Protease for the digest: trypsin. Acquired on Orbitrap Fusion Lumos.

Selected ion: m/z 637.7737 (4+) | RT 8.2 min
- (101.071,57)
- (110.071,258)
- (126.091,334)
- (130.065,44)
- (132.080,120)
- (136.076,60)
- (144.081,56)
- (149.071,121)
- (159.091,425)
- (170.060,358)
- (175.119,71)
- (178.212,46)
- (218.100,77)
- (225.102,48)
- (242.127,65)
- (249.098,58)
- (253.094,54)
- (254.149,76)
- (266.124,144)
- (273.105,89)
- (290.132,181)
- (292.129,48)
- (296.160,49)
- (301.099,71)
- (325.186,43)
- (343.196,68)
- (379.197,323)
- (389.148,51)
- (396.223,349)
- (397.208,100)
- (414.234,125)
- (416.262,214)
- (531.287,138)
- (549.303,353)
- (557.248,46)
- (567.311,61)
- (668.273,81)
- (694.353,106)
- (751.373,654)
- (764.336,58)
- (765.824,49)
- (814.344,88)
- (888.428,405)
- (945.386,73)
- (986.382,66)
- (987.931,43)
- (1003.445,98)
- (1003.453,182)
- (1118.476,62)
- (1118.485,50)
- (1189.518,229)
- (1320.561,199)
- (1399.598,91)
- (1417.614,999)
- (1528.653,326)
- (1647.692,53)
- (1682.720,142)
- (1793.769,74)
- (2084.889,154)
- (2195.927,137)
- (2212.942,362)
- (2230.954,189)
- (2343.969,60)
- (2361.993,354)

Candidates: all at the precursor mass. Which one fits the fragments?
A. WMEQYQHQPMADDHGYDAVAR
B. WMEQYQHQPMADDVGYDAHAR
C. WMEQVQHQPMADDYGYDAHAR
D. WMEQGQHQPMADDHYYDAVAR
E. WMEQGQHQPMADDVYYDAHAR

Answer: A
How many b and y ions match? 14 for A, 10 for B, 3 for C, 6 for D and 3 for E.

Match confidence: 99%
Assigned peaks: 175.119: y_1 | 416.262: y_4 | 531.287: y_5 | 694.353: y_6 | 751.373: y_7 | 888.428: y_8 | 1003.453: y_9 | 1118.485: y_10 | 1189.518: y_11 | 1320.561: y_12 | 1417.614: y_13 | 1682.720: y_15 | 2230.954: y_19 | 2361.993: y_20 | 1399.598: y_13-H2O | 1528.653: y_14-NH3 | 764.336: y_14-H2O++ | 1793.769: y_16-NH3 | 2084.889: y_18-NH3 | 2212.942: y_19-H2O | 2343.969: y_20-H2O | 986.382: b_7-NH3 | 290.132: a_2 | 253.094: DH internal | 266.124: QH internal | 292.129: QY internal | 389.148: MEQ internal | 557.248: QYQH internal | 101.071: immonium Q | 110.071: immonium H | 136.076: immonium Y | 159.091: immonium W